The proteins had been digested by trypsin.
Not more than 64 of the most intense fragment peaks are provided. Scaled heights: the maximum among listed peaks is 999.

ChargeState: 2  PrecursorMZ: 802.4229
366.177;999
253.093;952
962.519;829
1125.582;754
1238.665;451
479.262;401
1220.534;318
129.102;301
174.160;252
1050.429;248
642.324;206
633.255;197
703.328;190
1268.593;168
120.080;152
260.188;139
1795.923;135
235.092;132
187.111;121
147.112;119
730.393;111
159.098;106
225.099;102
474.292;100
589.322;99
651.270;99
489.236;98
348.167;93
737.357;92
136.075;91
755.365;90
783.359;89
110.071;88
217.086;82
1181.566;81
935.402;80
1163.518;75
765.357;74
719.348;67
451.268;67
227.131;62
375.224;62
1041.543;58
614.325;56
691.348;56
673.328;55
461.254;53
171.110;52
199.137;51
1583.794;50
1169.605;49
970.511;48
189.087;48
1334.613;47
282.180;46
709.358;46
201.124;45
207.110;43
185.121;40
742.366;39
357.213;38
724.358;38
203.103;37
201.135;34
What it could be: {"DHLIYPYLDVDLK": 0.99}
Mass error: +1.2 ppm | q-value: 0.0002 | Observed mass: 1602.831 Da | Stretches of unproven order: D1-H2, P6-L8, D11-L12
What each peak is: 110.071 H immonium; 129.102 y1-18; 136.075 Y immonium; 147.112 y1; 225.099 a2; 253.093 b2; 348.167 b3-18; 357.213 y3-18; 366.177 b3; 375.224 y3; 451.268 a4; 461.254 b4-18; 474.292 y4; 479.262 b4; 489.236 internal-PYLD; 589.322 y5; 642.324 b5; 703.328 internal-PYLDVD; 962.519 y8; 1125.582 y9; 1238.665 y10